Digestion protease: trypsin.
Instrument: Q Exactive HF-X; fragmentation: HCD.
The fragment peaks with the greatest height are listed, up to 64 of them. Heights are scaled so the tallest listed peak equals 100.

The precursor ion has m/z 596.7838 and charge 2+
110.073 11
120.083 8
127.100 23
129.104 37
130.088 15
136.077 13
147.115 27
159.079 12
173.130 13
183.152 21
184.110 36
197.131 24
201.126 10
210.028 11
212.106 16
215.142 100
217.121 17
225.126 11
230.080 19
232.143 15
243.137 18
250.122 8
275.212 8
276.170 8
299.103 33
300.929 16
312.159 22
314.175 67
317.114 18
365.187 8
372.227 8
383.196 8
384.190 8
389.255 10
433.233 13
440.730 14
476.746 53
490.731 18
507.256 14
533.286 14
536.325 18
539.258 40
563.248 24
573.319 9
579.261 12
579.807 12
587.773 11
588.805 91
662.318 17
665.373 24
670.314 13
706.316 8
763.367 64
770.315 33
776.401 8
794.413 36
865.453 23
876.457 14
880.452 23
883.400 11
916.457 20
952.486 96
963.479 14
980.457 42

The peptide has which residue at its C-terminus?
Arginine, i.e. R.

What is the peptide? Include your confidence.
* DNSITVTDDGR [confident]

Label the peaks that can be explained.
232.143 = y2, 563.248 = y5, 662.318 = y6, 763.367 = y7, 876.457 = y8, 963.479 = y9, 230.080 = b2, 317.114 = b3, 299.103 = b3-H2O, 587.773 = p-H2O²⁺

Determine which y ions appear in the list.
y2, y5, y6, y7, y8 and y9.

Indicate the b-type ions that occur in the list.
b2 and b3.